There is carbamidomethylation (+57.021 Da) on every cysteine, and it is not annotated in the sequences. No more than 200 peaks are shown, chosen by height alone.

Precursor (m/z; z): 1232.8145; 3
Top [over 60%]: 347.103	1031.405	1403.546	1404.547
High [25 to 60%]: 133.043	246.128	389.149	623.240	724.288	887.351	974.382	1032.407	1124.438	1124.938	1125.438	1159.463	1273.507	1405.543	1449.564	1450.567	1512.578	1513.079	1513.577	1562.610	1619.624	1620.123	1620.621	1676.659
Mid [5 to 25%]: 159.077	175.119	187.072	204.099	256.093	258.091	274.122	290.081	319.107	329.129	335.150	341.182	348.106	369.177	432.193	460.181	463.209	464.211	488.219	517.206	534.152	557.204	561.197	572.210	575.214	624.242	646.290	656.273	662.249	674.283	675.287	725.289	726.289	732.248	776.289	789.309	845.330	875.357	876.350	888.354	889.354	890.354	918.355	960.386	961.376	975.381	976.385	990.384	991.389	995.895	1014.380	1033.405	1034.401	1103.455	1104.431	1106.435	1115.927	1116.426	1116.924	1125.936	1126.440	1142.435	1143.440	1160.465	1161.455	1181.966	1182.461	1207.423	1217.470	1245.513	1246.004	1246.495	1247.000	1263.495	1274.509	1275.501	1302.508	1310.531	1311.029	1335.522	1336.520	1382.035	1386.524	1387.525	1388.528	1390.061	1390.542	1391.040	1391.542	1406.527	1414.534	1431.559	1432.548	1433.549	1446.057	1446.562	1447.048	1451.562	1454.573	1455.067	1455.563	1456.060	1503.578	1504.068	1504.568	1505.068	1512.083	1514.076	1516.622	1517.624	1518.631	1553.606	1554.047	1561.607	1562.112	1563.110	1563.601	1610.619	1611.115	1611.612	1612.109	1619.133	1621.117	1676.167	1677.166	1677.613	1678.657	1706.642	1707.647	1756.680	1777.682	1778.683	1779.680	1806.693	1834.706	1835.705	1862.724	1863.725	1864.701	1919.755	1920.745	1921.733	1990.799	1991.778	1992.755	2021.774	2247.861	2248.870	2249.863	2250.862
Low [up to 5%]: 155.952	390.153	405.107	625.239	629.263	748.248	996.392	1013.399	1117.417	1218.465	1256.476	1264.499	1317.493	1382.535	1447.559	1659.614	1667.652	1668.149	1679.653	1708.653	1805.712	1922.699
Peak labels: no ion series assigned
Plausible peptides: no confident match
Neutral mass: 3695.422 Da

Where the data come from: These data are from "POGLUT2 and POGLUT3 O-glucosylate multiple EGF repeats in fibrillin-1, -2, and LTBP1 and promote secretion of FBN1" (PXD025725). This one is from Homo sapiens. Experimental condition: strain: HEK293T; material: recombinant protein purified from conditioned medium; genotype: POGLUT2 and POGLUT3 double knockout; protein: FBN1 N-terminal fragment. Peptides were produced with trypsin as the protease. Peptides were fragmented with HCD and the spectra were recorded on Q Exactive.